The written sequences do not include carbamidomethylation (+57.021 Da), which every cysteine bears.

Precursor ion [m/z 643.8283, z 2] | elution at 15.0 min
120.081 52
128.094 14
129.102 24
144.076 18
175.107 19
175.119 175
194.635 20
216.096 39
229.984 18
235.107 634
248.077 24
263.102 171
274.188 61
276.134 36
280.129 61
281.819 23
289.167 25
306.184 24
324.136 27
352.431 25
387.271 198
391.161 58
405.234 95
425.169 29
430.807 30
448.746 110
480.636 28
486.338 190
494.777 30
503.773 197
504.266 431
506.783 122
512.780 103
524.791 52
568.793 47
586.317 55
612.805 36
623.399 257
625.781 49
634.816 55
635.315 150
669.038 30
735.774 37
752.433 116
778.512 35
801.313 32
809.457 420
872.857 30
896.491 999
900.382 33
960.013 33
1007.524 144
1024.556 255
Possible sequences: {"DFQSGQ(deam)HVIVR": "99%"}
PTMs: deamidation on Q6
Elemental formula: C56H87N17O18
Precursor error: +0.4 ppm
Matched intensity: 85%
Cleavages seen: 10 of 10
Protein: Vesicle-fusing ATPase (NSF, P46459)
Protein positions: 28-38
Protein's organism: Homo sapiens
Precursor neutral mass: 1285.642 Da
Stretches of unproven order: none
Interpreted peaks: 120.081 (immonium F), 175.119 (y1), 216.096 (int(QS)), 235.107 (a2), 263.102 (b2), 274.188 (y2), 276.134 (int(FQ)), 387.271 (y3), 391.161 (b3), 405.234 (y7++), 448.746 (y8++), 486.338 (y4), 503.773 (y9-H2O++), 504.266 (y9-NH3++), 512.780 (y9++), 586.317 (y10++), 623.399 (y5), 634.816 (p-H2O++), 635.315 (p-NH3++), 752.433 (y6), 801.313 (b7), 809.457 (y7), 896.491 (y8), 900.382 (b8), 1007.524 (y9-NH3), 1024.556 (y9)

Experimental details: The sample analysed here came from Homo sapiens. Recorded for this sample: run type: fraction series; strain: HEK293; material: cells; fraction: 19. Digest: trypsin. Precursor fragmentation: HCD.